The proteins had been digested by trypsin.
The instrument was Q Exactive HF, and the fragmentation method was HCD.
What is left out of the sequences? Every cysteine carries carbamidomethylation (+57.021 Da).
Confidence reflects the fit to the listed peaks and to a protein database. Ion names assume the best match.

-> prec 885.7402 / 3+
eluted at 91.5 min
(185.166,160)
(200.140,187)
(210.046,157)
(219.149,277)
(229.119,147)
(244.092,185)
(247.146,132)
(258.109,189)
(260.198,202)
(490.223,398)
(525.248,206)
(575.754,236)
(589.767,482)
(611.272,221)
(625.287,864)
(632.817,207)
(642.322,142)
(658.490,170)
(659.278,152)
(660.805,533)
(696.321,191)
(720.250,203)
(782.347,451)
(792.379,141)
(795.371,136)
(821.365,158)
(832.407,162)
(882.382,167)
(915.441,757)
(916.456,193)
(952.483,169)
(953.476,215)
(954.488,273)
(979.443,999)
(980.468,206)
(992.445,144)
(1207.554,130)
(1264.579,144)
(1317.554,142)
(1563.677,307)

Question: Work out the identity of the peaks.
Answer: 260.198 is y2, 795.371 is y7, 882.382 is y8, 979.443 is y9, 490.223 is y9++, 1207.554 is y11, 1264.579 is y12, 247.146 is b2, 821.365 is b7, 525.248 is b9++, 589.767 is b10++, 625.287 is b11++, 660.805 is b12++, 696.321 is b13++, 1563.677 is b15, 782.347 is b15++, 915.441 is y9-CH4SO, 916.456 is b8-H2O, 219.149 is a2, 229.119 is internal-LD, 244.092 is internal-DQ

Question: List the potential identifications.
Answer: VFGDQHHLDEAAAGDIPSM(+15.99)SADDLK, probability 95%

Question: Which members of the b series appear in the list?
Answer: b2, b7, b9, b10, b11, b12, b13 and b15.

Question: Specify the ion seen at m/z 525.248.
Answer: The signal at m/z 525.248 is annotated b9++: the first 9 residues (VFGDQHHLD), charge 2+.